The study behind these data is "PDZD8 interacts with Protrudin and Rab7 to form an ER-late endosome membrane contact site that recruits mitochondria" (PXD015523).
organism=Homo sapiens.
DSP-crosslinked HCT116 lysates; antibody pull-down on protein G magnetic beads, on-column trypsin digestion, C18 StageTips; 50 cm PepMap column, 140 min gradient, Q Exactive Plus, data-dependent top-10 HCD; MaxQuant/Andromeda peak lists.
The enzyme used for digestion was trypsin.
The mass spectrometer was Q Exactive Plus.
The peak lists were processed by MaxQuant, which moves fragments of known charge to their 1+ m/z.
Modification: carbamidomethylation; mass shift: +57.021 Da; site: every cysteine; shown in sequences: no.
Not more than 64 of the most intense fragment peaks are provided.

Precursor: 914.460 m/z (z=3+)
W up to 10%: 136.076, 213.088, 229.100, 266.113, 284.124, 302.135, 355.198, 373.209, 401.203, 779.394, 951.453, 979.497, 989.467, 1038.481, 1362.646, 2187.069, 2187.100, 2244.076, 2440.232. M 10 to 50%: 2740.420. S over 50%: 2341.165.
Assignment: ETAVPGPLGIEDISPNLSPDDKSFSR
Conf.: 0.90
Alternatives: n/a
Modified residues: none
Backbone bonds with an ion: 5 of 25
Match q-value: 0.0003
Organism: Homo sapiens
Precursor neutral mass: 2740.358 Da
Peak identities: y8 = 951.453, y9 +S = 1038.481, y20 = 2187.100, y22 +PG = 2341.165, y23 +V = 2440.232, b3 +ETA = 302.135, b4 +V = 401.203, b2-H2O = 213.088, b3-H2O = 284.124, a4 = 373.209